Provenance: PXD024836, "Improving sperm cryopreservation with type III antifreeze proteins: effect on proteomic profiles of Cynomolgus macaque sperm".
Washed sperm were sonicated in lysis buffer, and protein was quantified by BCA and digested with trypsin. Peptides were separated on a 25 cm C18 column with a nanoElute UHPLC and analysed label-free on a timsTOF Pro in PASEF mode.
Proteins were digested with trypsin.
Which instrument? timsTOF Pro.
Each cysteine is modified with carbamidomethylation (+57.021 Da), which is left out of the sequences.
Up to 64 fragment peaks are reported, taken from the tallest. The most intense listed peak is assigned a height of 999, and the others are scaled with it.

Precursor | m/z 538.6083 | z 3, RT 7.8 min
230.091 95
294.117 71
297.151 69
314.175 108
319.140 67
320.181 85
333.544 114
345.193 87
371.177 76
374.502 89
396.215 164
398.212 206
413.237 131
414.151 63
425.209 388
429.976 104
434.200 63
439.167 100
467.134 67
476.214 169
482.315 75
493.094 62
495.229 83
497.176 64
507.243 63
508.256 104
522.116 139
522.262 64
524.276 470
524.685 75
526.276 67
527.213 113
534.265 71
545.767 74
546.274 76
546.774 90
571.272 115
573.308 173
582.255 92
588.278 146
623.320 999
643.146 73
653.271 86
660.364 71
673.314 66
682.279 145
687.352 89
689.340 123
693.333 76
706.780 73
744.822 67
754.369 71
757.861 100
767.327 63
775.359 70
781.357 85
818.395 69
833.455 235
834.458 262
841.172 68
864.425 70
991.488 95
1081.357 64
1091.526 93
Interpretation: VPAGAQPCPLPQHNK
Certainty: probable, 90%
Mods: only the fixed ones
Chemical formula: C70H112N22O20S
Monoisotopic mass: 1612.8144 Da
Cleavages seen: 7 of 14
What each peak is:
m/z 297.15: internal AQP
m/z 396.22: b5
m/z 398.21: y3
m/z 425.21: internal PAGAQ
m/z 507.24: b6-NH3
m/z 508.26: y4-H2O
m/z 522.26: internal PAGAQP
m/z 524.28: b6
m/z 526.28: y4
m/z 545.77: y9++
m/z 546.27: y9++ isotope
m/z 546.77: y9++ 2nd isotope
m/z 573.31: internal PLPQH
m/z 623.32: y5
m/z 687.35: internal PLPQHN
m/z 693.33: internal PCPLPQ
m/z 757.86: y14++
m/z 781.36: b8
m/z 833.46: y7
m/z 991.49: b10